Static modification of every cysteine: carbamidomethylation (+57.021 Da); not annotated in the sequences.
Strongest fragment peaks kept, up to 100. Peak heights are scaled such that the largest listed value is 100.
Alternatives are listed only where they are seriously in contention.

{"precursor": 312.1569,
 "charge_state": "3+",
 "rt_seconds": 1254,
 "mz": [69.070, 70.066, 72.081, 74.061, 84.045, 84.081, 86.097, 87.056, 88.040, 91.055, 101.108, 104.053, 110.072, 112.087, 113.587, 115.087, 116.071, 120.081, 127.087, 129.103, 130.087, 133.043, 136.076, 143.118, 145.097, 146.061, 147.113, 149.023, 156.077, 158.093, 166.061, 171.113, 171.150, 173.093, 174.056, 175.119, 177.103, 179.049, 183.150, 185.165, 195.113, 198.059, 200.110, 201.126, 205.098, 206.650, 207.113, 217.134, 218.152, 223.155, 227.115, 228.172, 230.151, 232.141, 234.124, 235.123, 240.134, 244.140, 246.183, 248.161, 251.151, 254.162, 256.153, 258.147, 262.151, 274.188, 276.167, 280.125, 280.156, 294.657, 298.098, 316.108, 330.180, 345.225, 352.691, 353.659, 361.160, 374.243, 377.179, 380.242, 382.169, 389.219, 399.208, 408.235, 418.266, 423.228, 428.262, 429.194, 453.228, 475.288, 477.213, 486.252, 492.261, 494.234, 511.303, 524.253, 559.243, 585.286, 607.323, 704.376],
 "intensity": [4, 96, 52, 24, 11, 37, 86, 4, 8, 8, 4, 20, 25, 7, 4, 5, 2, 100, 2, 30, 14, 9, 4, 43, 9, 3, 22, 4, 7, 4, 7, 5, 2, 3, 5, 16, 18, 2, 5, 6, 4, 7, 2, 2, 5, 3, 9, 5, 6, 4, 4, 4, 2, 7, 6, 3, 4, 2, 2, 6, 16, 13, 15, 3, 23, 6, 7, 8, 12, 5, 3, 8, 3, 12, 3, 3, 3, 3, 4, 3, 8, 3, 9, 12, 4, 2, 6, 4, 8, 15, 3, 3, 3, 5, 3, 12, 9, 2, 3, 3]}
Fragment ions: -
Sequence: no reliable match
Precursor neutral mass: 933.449 Da

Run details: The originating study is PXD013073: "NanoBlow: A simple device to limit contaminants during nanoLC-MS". Sample species: Mus musculus. The sample: material: brain tryptic digest; dose: 100 ng peptide injected. The digesting enzyme was trypsin. Run on Q Exactive, fragmented with HCD.